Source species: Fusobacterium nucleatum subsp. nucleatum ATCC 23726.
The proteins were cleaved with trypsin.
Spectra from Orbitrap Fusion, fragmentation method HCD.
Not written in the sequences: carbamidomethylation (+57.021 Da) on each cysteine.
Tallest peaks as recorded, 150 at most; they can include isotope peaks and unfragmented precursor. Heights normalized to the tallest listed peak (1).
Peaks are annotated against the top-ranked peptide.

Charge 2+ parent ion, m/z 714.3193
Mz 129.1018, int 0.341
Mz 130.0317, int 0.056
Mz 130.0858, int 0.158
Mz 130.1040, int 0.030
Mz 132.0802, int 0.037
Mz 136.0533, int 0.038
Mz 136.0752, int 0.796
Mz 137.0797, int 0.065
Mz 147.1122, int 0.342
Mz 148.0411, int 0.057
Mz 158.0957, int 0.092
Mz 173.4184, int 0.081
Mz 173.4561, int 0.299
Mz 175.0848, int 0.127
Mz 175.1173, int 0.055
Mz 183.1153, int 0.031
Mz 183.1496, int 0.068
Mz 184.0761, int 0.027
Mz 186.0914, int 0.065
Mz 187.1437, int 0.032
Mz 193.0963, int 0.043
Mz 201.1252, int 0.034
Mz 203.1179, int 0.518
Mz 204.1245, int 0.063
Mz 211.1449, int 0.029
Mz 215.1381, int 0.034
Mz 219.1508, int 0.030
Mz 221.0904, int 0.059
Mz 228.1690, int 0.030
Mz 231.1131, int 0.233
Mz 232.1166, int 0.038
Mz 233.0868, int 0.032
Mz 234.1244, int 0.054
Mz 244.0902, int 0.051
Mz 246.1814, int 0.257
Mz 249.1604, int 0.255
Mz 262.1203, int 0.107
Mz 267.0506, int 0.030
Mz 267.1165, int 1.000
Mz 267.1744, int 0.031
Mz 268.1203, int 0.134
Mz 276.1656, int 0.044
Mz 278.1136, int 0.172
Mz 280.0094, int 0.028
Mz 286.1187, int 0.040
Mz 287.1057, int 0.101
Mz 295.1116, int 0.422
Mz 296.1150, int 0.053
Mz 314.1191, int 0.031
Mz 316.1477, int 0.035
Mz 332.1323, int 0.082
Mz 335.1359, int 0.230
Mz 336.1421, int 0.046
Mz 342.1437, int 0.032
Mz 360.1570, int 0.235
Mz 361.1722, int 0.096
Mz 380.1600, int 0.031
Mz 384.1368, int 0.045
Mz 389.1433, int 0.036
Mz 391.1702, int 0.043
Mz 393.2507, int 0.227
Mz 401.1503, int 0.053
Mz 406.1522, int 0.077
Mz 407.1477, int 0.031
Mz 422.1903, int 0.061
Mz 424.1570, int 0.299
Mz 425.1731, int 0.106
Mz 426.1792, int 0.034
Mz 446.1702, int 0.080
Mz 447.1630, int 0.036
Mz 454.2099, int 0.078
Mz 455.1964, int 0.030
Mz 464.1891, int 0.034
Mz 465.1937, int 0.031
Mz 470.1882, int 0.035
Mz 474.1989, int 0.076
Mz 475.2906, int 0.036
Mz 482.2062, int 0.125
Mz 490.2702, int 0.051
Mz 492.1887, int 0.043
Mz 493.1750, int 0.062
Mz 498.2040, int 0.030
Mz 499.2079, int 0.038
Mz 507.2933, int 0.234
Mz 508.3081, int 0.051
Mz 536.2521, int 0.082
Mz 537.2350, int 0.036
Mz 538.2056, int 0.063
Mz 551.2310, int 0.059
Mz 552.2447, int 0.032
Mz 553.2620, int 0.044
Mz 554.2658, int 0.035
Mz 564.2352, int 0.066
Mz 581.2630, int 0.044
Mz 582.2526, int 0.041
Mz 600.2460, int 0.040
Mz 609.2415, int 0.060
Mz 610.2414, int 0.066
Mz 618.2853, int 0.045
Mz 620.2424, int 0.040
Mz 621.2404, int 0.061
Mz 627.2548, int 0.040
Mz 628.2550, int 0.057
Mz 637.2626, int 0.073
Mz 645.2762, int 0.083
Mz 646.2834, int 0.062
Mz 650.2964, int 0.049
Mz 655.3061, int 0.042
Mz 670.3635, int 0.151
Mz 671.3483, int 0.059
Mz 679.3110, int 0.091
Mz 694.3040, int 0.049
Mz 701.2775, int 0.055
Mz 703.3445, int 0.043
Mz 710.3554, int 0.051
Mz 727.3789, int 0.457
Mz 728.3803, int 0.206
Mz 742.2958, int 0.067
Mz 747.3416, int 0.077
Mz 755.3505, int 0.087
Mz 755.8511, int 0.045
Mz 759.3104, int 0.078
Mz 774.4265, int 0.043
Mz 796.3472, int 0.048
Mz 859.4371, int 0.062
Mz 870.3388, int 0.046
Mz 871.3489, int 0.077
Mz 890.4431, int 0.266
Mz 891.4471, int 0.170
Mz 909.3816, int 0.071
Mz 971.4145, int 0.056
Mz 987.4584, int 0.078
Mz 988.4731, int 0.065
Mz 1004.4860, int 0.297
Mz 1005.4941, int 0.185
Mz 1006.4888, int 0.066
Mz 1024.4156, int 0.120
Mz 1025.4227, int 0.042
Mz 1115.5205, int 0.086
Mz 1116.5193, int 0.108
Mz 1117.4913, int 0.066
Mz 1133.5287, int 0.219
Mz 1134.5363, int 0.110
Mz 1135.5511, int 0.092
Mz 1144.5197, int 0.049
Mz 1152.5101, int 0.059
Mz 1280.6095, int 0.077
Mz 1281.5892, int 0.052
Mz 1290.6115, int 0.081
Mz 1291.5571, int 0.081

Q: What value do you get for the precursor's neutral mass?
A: First m/z − 1.00728, then × 2: 1426.624 Da.

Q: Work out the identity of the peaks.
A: y(1) 147.11; y(2) 246.18; y(3) 393.25; y(4) 507.29; y(5) 670.36; y(6) 727.38; y(7) 890.44; y(8) 1004.49; y(9) 1133.53; b(2) 295.11; b(3) 424.16; y(1)-H2O 129.10; y(1)-NH3 130.09; y(2)-H2O 228.17; y(4)-NH3 490.27; y(6)-NH3 710.36; y(8)-NH3 987.46; y(9)-H2O 1115.52; b(2)-CH4SO 231.11; b(3)-CH4SO 360.16; b(4)-CH4SO 474.20; b(5)-CH4SO 637.26; a(2) 267.12; int. YG-CO 193.10; int. YG 221.09; int. NF-CO 234.12; int. NF 262.12; int. NY 278.11; int. NYG 335.14; int. GYNF 482.21; immonium Y 136.08; y(1)-H2O isotope 130.10; immonium Y isotope 137.08; b(2)-CH4SO isotope 232.12; a(2) isotope 268.12; b(2) isotope 296.12; int. NYG isotope 336.14; y(6) isotope 728.38; y(7) isotope 891.45; y(8) isotope 1005.49; y(8) 2nd isotope 1006.49; y(9)-H2O isotope 1116.52; y(9) isotope 1134.54

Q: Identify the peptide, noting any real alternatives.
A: M[Oxidation]FENYGYNFVK - almost certain, 99%

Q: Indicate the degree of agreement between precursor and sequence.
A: Expected m/z 714.3186; deviation +0.9 ppm.

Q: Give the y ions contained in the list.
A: y1, y2, y3, y4, y5, y6, y7, y8 and y9.

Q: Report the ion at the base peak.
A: The annotation at m/z 267.1165 is a(2), which stands for the first 2 residues (MF), charge 1+, minus CO.

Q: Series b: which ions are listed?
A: b2 and b3.